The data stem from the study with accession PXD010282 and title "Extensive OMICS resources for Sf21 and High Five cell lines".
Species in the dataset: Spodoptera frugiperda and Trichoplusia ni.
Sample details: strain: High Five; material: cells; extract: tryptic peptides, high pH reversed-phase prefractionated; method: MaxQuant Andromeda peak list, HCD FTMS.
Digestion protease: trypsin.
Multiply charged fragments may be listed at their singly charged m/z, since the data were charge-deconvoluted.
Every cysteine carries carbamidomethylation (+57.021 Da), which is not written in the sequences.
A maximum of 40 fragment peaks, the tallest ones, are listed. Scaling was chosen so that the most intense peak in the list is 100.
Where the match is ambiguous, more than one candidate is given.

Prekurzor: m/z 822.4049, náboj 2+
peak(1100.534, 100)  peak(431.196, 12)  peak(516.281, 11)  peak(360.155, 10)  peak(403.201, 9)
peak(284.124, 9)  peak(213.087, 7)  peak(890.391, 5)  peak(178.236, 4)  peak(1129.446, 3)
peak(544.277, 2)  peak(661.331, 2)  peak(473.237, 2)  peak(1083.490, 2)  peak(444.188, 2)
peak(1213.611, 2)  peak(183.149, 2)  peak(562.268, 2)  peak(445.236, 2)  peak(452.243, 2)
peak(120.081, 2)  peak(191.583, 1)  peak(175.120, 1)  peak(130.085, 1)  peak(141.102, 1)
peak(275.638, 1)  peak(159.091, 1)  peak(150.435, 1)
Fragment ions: y10 1100.534; b4 431.196; a5 516.281; int(PDF) 360.155; a4 403.201; b3 284.124; int(PD) 213.087; y8 890.391; b5 544.277; y6 661.331; int(PDFI) 473.237; y10-NH3 1083.490; y11 1213.611; y5 562.268; imm(F) 120.081; y1 175.120; a2 141.102
Sequences that fit:
1. APDFIPINDVNGESR (0.99)
Modifications: none | Theoretical neutral mass: 1642.7951 Da | Backbone bonds with an ion: 7 of 14 | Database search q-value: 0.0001 | Protein match: polynucleotide adenylyltransferase (LOC113493932, A0A7E5VHG2) | Residues: 48-62 | Species: Trichoplusia ni | Residues the ladder does not order: A1-D3, P6-I7, N8-D9, N11-S14